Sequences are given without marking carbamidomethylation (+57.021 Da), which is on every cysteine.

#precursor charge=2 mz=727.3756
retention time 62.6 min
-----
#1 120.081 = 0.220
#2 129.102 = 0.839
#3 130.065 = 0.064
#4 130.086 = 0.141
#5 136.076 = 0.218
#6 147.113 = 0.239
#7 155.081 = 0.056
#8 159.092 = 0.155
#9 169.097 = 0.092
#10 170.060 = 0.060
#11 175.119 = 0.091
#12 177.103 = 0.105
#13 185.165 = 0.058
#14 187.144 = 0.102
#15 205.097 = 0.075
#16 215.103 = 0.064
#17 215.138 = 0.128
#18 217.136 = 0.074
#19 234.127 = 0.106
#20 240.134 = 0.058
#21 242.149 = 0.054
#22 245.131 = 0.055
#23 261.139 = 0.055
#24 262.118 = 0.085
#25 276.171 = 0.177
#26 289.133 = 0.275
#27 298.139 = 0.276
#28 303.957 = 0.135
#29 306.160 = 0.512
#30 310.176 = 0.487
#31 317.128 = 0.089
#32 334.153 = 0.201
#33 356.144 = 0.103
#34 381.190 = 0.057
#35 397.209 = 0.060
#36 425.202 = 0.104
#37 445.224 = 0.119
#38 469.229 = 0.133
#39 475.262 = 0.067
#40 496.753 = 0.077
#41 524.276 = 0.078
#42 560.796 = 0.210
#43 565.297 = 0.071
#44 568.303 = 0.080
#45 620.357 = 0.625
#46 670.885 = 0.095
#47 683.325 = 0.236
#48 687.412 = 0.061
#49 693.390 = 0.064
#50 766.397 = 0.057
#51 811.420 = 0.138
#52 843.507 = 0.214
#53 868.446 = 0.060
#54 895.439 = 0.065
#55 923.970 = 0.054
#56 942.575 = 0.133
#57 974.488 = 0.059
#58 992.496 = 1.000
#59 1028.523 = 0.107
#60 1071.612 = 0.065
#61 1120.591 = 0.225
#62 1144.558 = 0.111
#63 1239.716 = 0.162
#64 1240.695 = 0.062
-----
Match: WFKPEELVDYK
Match probability: 0.99
Other possibilities: none close
Modifications: none
Formula: C71H100N14O19
Calculated mass: 1452.7289 Da
Precursor mass error: +5.3 ppm
Protein's organism: Homo sapiens
Neutral mass: 1452.737 Da
Assignments:
120.081,imm. F
129.102,y1-H2O
130.086,y1-NH3
136.076,imm. Y
147.113,y1
159.092,imm. W
215.103,internal VD
276.171,internal FK
306.160,a2
310.176,y2
334.153,b2
356.144,internal PEE
425.202,y3
445.224,b3-NH3
469.229,internal PEEL
496.753,y8^2
524.276,y4
560.796,y9^2
683.325,internal PEELVD
766.397,y6
895.439,y7
974.488,y8-H2O
992.496,y8
1120.591,y9
1144.558,b9

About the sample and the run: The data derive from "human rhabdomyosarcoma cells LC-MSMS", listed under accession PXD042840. Sample species: Homo sapiens. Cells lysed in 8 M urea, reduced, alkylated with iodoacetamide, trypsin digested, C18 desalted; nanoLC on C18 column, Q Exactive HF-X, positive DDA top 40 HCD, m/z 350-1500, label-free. Experimental condition: run type: blank. Digested with trypsin. Which fragmentation method? HCD.